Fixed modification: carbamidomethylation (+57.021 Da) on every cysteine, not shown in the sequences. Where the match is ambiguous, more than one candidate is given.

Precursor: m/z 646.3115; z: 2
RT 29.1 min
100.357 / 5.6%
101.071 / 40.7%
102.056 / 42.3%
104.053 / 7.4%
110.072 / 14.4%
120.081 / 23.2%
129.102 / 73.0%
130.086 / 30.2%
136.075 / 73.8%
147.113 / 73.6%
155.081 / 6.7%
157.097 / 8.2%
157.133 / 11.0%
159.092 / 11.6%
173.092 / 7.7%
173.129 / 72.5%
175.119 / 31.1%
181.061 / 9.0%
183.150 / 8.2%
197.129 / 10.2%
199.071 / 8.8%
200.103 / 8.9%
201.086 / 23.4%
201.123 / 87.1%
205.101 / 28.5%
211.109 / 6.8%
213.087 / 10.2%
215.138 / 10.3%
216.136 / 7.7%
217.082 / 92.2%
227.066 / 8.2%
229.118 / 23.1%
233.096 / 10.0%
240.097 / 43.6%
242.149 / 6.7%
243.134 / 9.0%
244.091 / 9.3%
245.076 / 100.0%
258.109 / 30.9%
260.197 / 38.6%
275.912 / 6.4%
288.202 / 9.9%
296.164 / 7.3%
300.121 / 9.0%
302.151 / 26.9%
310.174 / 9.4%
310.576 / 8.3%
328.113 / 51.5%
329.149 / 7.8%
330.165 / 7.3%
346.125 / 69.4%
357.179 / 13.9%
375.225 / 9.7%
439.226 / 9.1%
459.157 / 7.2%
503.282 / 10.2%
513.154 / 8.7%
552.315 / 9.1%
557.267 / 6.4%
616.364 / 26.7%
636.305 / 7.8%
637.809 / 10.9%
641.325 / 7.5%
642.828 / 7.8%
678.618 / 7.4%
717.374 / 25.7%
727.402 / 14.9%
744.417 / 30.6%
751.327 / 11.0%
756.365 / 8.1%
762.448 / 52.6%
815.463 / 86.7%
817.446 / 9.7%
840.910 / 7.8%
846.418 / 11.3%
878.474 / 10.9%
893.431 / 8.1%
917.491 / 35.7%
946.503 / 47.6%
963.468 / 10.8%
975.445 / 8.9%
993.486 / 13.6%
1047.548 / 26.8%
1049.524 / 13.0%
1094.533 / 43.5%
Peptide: DETMAQLQDLK (confident, 99%)
Molecular formula: C53H90N14O21S
Mass error: -3.2 ppm
Bond coverage: 9 of 10
Source protein: Structural maintenance of chromosomes protein 1A (SMC1A, Q14683)
Peak annotations: 101.071 imm Q; 102.056 imm E; 104.053 imm M; 129.102 y1-18; 130.086 y1-17; 147.113 y1; 217.082 a2; 227.066 b2-18; 245.076 b2; 260.197 y2; 328.113 b3-18; 346.125 b3; 357.179 internal LQD; 375.225 y3; 459.157 b4-18; 503.282 y4; 616.364 y5; 637.809 precursor-17(2+); 727.402 y6-17; 744.417 y6; 815.463 y7; 946.503 y8; 1047.548 y9

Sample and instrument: Species of origin: Homo sapiens. Conditions of this sample: run type: fraction series; strain: Hep3B; material: cells; health: hepatocellular carcinoma; method: Q Exactive, data-dependent LC-MS/MS; fraction: fraction 20. Fragmentation was done with HCD.